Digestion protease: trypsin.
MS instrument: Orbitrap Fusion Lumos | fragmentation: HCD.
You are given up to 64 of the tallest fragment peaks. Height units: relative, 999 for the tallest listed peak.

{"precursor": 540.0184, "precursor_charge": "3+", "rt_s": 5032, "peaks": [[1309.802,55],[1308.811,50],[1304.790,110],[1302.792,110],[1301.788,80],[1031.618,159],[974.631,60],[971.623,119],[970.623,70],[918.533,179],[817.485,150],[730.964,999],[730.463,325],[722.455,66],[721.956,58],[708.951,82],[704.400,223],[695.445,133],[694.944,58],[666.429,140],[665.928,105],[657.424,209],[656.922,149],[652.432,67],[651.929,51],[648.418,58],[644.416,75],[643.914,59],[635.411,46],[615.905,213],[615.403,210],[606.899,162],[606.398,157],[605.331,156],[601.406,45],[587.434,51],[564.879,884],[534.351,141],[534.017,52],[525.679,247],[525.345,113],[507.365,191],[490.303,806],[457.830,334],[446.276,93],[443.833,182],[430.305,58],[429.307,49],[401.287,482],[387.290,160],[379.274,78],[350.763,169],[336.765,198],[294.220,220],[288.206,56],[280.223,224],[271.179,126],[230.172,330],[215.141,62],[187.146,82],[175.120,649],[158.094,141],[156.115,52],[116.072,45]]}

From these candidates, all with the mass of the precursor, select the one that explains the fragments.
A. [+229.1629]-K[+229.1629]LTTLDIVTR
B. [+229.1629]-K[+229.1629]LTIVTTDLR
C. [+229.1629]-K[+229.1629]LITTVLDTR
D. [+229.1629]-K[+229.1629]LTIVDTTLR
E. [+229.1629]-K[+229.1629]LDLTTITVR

Choice D, [+229.1629]-K[+229.1629]LTIVDTTLR. Count the b and y ions that match: 9 for A, 15 for B, 9 for C, 17 for D and 7 for E.

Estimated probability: 0.99
Assigned peaks: 564.879 -> b6^2 | 490.303 -> y4 | 175.120 -> y1 | 401.287 -> b3^2 | 457.830 -> b4^2 | 230.172 -> tag ion | 704.400 -> y6 | 294.220 -> b1^2 | 615.905 -> b7^2 isotope | 615.403 -> b7^2 | 657.424 -> b8-18^2 isotope | 507.365 -> b5^2 | 918.533 -> y8 | 350.763 -> b2^2 | 606.899 -> b7-18^2 isotope | 1031.618 -> y9 | 606.398 -> b7-18^2 | 605.331 -> y5 | 817.485 -> y7 | 656.922 -> b8-18^2 | 158.094 -> y1-17 | 666.429 -> b8^2 isotope | 271.179 -> y2-17 | 665.928 -> b8^2 | 187.146 -> int. LT-28 | 215.141 -> int. LT | 288.206 -> y2 | 534.017 -> parent-18^3 | 587.434 -> b1